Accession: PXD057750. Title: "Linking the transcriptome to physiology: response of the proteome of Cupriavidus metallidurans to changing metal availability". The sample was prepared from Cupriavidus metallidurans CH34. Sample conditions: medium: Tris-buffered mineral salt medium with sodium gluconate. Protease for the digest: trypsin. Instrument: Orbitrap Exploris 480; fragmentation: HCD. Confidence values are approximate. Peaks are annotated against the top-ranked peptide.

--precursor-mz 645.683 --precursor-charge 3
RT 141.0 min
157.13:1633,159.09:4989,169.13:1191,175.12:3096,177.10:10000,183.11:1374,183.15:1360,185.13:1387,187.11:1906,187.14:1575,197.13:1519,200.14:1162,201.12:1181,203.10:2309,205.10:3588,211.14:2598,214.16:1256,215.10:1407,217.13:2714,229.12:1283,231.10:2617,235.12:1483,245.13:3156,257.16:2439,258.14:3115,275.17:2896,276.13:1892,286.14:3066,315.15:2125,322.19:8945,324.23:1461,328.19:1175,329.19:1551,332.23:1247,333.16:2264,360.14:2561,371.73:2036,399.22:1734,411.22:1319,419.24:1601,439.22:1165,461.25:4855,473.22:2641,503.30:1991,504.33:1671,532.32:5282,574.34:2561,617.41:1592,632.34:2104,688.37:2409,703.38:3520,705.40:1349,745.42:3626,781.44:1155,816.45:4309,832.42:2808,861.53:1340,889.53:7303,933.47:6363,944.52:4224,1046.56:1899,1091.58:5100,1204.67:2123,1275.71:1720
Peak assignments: 503.30 y4; 632.34 y5; 745.42 y6; 816.45 y7; 944.52 y8; 1091.58 y9; 1204.67 y10; 1275.71 y11; 205.10 b2; 333.16 b3; 315.15 b3-H2O; 177.10 a2; 286.14 int. DVA; 328.19 int. LDV; 399.22 int. LDVA
Plausible peptides: {"GFQLDVALFQALEAERK": "99%"}
Elemental formula: C88H139N23O26
Intensity explained: 29%
Bond coverage: 10 of 16
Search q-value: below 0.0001
Protein match: Serine--tRNA ligase (serS, Q1LQJ5)
Residues: 22-38
Taxon: Cupriavidus metallidurans
Observed mass: 1934.027 Da
Residues the ladder does not order: G1-F2, L4-V6, A14-K17